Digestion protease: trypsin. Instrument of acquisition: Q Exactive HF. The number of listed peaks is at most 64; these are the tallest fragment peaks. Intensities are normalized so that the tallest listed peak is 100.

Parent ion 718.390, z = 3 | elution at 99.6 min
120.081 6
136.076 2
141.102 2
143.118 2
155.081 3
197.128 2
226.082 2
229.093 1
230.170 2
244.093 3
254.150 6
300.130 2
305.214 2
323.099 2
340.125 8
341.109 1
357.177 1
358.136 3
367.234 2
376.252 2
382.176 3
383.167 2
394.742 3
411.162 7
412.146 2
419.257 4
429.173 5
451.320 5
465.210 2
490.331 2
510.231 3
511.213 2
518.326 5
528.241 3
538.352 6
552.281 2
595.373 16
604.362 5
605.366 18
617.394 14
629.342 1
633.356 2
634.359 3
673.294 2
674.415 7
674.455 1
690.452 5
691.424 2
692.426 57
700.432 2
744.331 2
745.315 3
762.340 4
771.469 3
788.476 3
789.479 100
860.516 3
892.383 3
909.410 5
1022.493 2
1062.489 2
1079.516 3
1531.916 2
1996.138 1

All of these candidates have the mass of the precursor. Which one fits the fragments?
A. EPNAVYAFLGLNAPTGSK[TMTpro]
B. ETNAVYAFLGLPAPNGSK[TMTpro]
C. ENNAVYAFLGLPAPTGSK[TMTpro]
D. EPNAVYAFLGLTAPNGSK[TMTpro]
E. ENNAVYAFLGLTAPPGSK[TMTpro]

It is E, ENNAVYAFLGLTAPPGSK[TMTpro].

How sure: high, 99%
Labelled peaks: 451.320 -> y1 +K[TMTpro], 538.352 -> y2 +S, 595.373 -> y3 +G, 692.426 -> y4 +P, 789.479 -> y5 +P, 860.516 -> y6 +A, 244.093 -> b2 +EN, 358.136 -> b3 +N, 429.173 -> b4 +A, 528.241 -> b5 +V, 762.340 -> b7 +YA, 909.410 -> b8 +F, 1022.493 -> b9 +L, 1079.516 -> b10 +G, 674.415 -> y4-18, 771.469 -> y5-18, 226.082 -> b2-18, 340.125 -> b3-18, 341.109 -> b3-17, 411.162 -> b4-18, 412.146 -> b4-17, 510.231 -> b5-18, 511.213 -> b5-17, 673.294 -> b6-18, 744.331 -> b7-18, 745.315 -> b7-17, 892.383 -> b8-17, 1062.489 -> b10-17, 155.081 -> internal PG, 229.093 -> internal NN, 300.130 -> internal NNA, 382.176 -> internal YAF, 120.081 -> immonium F, 136.076 -> immonium Y, 305.214 -> whole tag